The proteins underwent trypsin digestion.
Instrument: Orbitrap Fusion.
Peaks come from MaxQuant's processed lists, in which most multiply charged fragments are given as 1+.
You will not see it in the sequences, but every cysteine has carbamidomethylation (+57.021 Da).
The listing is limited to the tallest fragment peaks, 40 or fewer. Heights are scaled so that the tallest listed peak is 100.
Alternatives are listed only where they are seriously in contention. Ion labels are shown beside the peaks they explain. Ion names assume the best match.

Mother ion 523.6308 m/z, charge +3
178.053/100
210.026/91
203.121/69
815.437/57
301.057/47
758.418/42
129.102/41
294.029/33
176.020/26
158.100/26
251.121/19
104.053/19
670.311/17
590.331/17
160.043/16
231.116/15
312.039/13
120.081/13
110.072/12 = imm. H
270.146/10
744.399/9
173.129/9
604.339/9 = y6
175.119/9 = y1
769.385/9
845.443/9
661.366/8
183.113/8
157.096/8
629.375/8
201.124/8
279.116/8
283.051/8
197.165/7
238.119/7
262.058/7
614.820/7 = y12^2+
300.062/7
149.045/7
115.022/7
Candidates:
  KIVTLDASHASLASR (prob. 60%)
  other (prob. 40%)